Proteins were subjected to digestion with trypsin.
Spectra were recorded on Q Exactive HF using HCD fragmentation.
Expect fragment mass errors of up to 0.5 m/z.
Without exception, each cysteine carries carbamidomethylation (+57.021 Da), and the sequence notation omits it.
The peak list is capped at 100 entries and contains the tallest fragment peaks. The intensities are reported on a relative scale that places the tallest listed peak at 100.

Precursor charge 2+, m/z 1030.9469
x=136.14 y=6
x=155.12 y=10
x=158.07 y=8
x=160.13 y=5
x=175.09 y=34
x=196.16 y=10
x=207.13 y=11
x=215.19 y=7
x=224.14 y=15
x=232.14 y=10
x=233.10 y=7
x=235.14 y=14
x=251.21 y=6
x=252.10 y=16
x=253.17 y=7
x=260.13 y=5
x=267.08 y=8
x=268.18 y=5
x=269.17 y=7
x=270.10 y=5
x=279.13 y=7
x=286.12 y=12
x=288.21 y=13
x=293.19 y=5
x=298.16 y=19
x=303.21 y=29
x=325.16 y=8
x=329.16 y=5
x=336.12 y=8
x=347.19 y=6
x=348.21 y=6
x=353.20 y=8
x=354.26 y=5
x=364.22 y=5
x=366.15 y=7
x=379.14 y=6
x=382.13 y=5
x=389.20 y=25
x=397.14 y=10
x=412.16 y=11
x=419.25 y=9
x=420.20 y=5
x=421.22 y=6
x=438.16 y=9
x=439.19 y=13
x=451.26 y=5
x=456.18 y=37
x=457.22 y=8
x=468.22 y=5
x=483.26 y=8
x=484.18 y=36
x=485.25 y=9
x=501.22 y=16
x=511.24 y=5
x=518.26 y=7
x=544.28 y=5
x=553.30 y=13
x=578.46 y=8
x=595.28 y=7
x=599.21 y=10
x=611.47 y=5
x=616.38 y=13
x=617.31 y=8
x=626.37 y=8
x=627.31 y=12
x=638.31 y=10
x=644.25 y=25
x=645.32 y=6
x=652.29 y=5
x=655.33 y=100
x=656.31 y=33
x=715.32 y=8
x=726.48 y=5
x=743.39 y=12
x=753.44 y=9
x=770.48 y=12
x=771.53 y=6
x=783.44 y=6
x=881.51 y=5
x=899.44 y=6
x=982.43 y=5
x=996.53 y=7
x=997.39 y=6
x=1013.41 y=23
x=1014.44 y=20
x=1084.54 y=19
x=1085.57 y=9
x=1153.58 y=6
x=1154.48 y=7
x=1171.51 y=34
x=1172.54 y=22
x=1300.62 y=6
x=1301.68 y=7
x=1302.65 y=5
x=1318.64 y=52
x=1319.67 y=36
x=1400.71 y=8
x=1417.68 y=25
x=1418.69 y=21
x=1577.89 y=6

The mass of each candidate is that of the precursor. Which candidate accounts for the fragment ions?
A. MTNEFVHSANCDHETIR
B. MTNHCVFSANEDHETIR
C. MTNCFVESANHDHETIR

B, peptide MTNHCVFSANEDHETIR. Totals of matched b and y ions: 8 for A, 18 for B and 11 for C.

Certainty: 99%
Ions assigned: y1-17 158.07, y1 175.09, b2-18 215.19, b2 233.10, y2 288.21, b3-18 329.16, b3 347.19, y3 389.20, a4 456.18, b4 484.18, b4 13C 485.25, y4-17 501.22, y4 518.26, b5-17 627.31, y5-17 638.31, b5 644.25, b5 13C 645.32, y5 655.33, y5 13C 656.31, a6 715.32, b6 743.39, y6-17 753.44, y6 770.48, y6 13C 771.53, y7 899.44, y8 1013.41, y9 1084.54, y9 13C 1085.57, y10-18 1153.58, y10-17 1154.48, y10 1171.51, y10 13C 1172.54, y11-18 1300.62, y11 1318.64, y11 13C 1319.67, y12-17 1400.71, y12 1417.68, y12 13C 1418.69